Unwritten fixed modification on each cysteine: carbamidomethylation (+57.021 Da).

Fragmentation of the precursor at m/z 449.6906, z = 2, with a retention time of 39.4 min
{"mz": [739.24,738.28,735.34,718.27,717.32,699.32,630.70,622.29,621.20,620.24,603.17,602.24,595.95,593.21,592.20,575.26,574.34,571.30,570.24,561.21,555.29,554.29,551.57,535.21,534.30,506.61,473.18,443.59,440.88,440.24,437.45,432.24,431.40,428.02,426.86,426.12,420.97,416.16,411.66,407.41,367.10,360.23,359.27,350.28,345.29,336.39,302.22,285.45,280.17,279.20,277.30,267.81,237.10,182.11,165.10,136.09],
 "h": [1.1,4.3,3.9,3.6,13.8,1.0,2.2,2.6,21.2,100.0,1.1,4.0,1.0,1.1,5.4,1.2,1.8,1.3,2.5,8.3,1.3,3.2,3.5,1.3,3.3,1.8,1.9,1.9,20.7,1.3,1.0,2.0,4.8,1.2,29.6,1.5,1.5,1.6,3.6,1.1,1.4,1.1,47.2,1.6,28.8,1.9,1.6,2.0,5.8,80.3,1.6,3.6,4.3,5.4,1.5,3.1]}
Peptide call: YDHGFPY
Match probability: 99%
Modified residues: none; Molecular formula: C44H51N9O12; Theoretical neutral mass: 897.3657 Da; Matched intensity: 61%; Backbone bonds with an ion: 3 of 6; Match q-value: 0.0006; Protein's organism: Homo sapiens; Neutral mass: 897.367 Da; Cleavage: one end was not made by the enzyme
Fragment annotation: y5 or b5 (620.24), y2 (279.20), b6(2+) or y6-18(2+) (359.27), parent-18(2+) (440.88), b6 (717.32), y1 (182.11), b5-18 (602.24), y6 (735.34), b6 M+1 (718.27), b5-18 M+1 (603.17)

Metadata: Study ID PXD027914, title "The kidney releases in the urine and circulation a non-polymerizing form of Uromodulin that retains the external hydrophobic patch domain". The analysed material came from Homo sapiens. Conditions of this sample: method: Orbitrap Fusion Lumos, chymotrypsin digest, CID. The peptides result from digestion with chymotrypsin. Fragmentation used: CID. Fragment m/z values are accurate only to about 0.5.